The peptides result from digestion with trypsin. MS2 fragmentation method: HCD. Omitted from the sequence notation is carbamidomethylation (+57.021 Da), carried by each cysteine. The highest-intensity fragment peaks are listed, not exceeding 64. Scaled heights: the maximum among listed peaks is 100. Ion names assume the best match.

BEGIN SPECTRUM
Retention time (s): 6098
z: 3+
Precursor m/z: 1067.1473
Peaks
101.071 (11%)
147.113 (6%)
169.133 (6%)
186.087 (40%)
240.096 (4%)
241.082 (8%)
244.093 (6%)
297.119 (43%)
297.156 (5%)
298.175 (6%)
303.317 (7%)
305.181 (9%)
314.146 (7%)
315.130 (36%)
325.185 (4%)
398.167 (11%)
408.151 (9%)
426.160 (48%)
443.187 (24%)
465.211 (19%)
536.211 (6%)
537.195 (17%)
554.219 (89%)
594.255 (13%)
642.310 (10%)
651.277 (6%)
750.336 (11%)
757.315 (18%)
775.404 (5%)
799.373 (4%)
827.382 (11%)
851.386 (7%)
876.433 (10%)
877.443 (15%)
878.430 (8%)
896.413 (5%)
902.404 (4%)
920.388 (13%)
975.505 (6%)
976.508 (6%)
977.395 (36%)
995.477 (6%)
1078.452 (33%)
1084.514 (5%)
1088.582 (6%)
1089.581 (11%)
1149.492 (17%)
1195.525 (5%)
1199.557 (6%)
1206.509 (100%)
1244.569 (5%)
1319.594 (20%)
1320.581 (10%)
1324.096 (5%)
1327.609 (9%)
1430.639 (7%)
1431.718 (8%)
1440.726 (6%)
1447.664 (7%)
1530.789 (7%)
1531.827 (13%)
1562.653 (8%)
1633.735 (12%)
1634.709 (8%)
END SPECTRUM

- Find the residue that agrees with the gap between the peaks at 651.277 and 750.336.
  gap=99.059; residue=valine (V); residue mass=99.068

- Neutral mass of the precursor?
  Subtract 1.00728 from the m/z and multiply the result by 3: 3198.420 Da.

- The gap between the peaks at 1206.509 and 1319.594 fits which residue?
  Difference 113.085, in line with leucine or isoleucine (L/I) (residue mass 113.084).

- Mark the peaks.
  [(101.071, "imm Q"), (147.113, "y1+"), (186.087, "int. GQ"), (241.082, "b2+"), (244.093, "int. DQ"), (297.119, "int. EGQ-H2O"), (298.175, "int. PVT"), (305.181, "y3+"), (314.146, "int. GQQ"), (315.130, "int. EGQ"), (325.185, "int. QPV"), (398.167, "a4+"), (408.151, "b4-H2O+"), (426.160, "b4+"), (443.187, "int. EGQQ"), (465.211, "y4+"), (536.211, "b5-H2O+"), (537.195, "b5-NH3+"), (554.219, "b5+"), (594.255, "y5+"), (642.310, "int. PVTSQE"), (651.277, "b6+"), (750.336, "b7+"), (757.315, "y6+"), (851.386, "b8+"), (920.388, "y7+"), (977.395, "y8+"), (1078.452, "y9+"), (1149.492, "y10+"), (1195.525, "b11+"), (1206.509, "y11+"), (1319.594, "y12+"), (1430.639, "y13-NH3+"), (1447.664, "y13+"), (1562.653, "y14+"), (1633.735, "y15+")]

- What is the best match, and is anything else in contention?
    [Gln->pyro-Glu]-QEGQQPVTSQEGQSVADQIGATGYYECSAK - almost certain

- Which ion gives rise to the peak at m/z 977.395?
  The ion observed at m/z 977.395 is y8+. It represents the last 8 residues (GYYECSAK), charge 1+.